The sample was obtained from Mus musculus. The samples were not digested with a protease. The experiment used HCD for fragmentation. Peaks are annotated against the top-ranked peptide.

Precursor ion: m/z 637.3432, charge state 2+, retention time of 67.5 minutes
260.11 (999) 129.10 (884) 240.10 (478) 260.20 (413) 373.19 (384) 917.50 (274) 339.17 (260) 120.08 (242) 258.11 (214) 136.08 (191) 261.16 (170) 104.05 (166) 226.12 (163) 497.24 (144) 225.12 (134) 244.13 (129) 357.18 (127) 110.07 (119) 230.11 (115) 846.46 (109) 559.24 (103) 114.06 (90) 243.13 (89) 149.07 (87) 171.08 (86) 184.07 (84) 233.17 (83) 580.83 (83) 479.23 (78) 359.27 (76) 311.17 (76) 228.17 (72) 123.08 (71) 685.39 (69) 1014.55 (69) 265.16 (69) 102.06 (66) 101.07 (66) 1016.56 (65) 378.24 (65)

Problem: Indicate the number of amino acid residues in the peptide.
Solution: Its length is 13 residues.

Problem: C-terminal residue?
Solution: L/I, leucine or isoleucine.

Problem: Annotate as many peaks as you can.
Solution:
260.20: y2
359.27: y3
846.46: y8
917.50: y9
1016.56: y10
114.06: b1
171.08: b2
258.11: b3
357.18: b4
240.10: b3-H2O
339.17: b4-H2O
230.11: a3
226.12: internal GSV-H2O
244.13: internal GSV

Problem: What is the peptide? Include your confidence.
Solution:
* [Acetyl]-AGSVADSDAVVKL, probability 0.99

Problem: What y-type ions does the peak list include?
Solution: y2, y3, y8, y9 and y10.

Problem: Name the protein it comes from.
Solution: Galectin-related protein (Lgalsl, Q8VED9), residues 2 to 14.